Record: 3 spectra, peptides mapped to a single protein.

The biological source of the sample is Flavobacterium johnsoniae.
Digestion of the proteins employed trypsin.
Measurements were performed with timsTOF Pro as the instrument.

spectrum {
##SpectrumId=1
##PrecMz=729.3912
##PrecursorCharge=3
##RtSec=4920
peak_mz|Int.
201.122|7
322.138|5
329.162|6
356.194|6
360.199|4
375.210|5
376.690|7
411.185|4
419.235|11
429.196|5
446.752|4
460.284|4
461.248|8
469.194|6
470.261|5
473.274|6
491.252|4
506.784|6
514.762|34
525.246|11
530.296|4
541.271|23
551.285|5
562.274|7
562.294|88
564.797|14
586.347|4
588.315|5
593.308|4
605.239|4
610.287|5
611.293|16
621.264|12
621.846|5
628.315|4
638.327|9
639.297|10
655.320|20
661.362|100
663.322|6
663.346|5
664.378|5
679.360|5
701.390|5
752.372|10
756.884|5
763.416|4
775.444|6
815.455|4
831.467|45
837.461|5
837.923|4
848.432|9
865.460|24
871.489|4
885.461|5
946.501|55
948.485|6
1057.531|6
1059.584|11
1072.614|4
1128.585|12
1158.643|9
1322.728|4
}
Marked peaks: 360.20 -> y3 +ANR, 461.25 -> y4 +T, 562.29 -> y5 +T, 661.36 -> y6 +V, 831.47 -> y8 +GL, 946.50 -> y9 +D, 1059.58 -> y10 +I, 530.30 -> y10^2, 1158.64 -> y11 +V, 356.19 -> b3 +NLQ, 541.27 -> b5 +NA, 655.32 -> b6 +N, 752.37 -> b7 +P, 865.46 -> b8 +L, 848.43 -> b8-NH3, 837.46 -> a8, 201.12 -> int. VT, 473.27 -> int. PLYV, 491.25 -> int. YVID, 701.39 -> int. PLYVID
Ranking:
1. NLQNANPLYVIDGLVTTANR	confident

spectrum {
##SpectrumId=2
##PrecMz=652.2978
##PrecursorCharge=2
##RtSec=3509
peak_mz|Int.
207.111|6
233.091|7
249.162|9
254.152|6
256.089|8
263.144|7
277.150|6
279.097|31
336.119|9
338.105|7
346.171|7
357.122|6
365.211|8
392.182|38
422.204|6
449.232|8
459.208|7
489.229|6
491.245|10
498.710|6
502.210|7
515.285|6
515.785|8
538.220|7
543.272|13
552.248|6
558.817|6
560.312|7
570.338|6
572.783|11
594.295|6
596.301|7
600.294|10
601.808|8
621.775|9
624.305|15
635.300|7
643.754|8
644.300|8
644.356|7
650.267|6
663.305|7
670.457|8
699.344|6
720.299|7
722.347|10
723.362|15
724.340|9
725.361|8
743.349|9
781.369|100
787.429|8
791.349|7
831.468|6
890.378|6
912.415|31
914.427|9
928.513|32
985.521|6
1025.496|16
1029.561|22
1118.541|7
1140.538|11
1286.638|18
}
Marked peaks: 724.34 -> y6, 781.37 -> y7 +G, 912.42 -> y8 +M, 1025.50 -> y9 +L, 1140.54 -> y10 +D, 279.10 -> b2 +YD, 392.18 -> b3 +L
Ranking:
1. YDLMGTEEFAK	confident

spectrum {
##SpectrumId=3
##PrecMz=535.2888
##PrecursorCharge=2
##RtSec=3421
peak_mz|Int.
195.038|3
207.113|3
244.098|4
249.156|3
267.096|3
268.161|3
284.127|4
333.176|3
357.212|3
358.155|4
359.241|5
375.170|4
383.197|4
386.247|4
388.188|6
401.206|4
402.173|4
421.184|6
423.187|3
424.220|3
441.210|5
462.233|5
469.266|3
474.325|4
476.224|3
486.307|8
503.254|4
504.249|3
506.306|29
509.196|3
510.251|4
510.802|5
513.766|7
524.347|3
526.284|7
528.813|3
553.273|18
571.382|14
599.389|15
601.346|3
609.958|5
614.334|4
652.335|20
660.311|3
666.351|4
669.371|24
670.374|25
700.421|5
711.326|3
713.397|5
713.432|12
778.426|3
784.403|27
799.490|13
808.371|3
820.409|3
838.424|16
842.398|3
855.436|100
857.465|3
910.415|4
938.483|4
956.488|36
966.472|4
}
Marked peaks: 359.24 -> y3 +IAR, 506.31 -> y4 +F, 669.37 -> y5 +Y, 784.40 -> y6 +D, 855.44 -> y7 +A, 956.49 -> y8 +T, 401.21 -> b4, 711.33 -> b6 +YF, 652.34 -> y5-NH3, 838.42 -> y7-NH3, 938.48 -> y8-H2O, 268.16 -> b3-H2O, 383.20 -> b4-H2O, 526.28 -> precursor-H2O^2, 424.22 -> int. YFI
Ranking:
1. LTADYFIAR	confident

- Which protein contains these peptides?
  SusC-like TonB-dependent receptor (Fjoh_2020, A5FIC3).

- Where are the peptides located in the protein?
  NLQNANPLYVIDGLVTTANR (177-196), YDLMGTEEFAK (255-265), LTADYFIAR (686-694).

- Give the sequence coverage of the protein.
  Coverage = 40/1005 residues = 4%.